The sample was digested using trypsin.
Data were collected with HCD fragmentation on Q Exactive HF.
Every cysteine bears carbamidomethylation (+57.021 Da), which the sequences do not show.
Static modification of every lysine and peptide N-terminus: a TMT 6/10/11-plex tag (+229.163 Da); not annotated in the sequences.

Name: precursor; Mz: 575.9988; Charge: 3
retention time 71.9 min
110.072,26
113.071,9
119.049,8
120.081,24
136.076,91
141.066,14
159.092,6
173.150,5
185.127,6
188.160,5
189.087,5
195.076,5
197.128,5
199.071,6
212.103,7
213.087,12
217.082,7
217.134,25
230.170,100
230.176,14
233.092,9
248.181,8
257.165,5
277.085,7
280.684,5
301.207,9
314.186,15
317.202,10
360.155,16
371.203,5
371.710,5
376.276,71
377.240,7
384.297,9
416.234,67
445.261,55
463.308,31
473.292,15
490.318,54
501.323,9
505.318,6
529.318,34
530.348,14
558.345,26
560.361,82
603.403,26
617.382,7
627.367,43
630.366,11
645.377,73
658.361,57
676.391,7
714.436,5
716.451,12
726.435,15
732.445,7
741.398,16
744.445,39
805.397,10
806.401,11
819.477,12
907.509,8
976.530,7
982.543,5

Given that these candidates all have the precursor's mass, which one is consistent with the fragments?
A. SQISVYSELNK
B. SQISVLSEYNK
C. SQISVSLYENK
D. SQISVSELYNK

Final answer: A, SQISVYSELNK. Ion matches (b and y): 12 for A, 8 for B, 8 for C and 8 for D.

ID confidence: 0.99
Assigned peaks:
136.076 → Imm-Y
189.087 → int SE-CO
199.071 → int SE-H2O
217.082 → int SE
230.170 → cleaved tag
317.202 → b1
376.276 → y1
445.261 → b2
473.292 → y2-NH3
490.318 → y2
530.348 → a3
558.345 → b3
603.403 → y3
617.382 → a4
627.367 → b4-H2O
645.377 → b4
714.436 → y4-H2O
716.451 → a5
726.435 → b5-H2O
732.445 → y4
744.445 → b5
819.477 → y5
907.509 → b6
976.530 → b7-H2O
982.543 → y6
Further peaks fit a co-eluting peptide: ADIEM(+15.99)PFDPSK, charge 3, m/z 575.31; its peaks: b2 416.234, y2 463.308, b3 529.318, y3 560.361, b4 658.361, b5 805.397